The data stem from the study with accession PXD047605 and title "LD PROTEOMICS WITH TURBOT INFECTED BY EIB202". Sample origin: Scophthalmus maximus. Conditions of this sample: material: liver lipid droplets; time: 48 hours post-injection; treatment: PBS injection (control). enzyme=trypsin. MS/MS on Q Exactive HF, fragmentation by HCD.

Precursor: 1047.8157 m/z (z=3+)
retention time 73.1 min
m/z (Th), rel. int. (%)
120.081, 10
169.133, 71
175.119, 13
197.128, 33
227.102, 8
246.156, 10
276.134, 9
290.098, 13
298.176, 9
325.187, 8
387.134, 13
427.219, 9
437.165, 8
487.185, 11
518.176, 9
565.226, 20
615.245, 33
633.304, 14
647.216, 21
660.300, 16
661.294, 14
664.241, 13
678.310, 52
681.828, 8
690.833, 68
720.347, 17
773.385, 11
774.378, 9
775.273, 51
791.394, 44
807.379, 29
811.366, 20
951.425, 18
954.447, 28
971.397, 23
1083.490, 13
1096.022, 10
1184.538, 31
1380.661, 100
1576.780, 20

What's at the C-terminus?
Arginine, written R.

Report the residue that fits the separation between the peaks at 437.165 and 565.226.
The spacing of 128.061 matches glutamine (Q), whose residue mass is 128.059.

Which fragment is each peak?
120.081 (imm F), 169.133 (PV-CO internal), 175.119 (y1), 197.128 (PV internal), 227.102 (PE internal), 246.156 (y2), 276.134 (FQ internal), 290.098 (b3), 298.176 (PVT internal), 325.187 (QPV internal), 387.134 (C[+57.0215]PE internal), 427.219 (PVTE internal), 437.165 (b4), 487.185 (PEME internal), 518.176 (C[+57.0215]PEM internal), 565.226 (b5), 615.245 (PEMEQ internal), 660.300 (b6-H2O), 678.310 (b6), 681.828 (y12-H2O²⁺), 690.833 (y12²⁺), 720.347 (y6), 773.385 (b7-H2O), 791.394 (b7), 807.379 (y7), 951.425 (b8), 954.447 (y8), 1083.490 (y9), 1096.022 (y19²⁺), 1184.538 (y10), 1380.661 (y12), 1576.780 (y14)

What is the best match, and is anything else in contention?
SSDFQLIC[+57.0215]PEMEQPVPVTEFSSC[+57.0215]NLAR, near certain

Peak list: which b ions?
b3, b4, b5, b6, b7 and b8.

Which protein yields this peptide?
Serotransferrin (F2P81_000588, A0A6A4TNT9), residues 495 to 521 (not unique: other genes encoding it, 2).

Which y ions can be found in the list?
y1, y2, y6, y7, y8, y9, y10, y12, y14 and y19.

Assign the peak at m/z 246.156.
Peak at m/z 246.156, assigned y2: the last 2 residues (AR), charge 1+.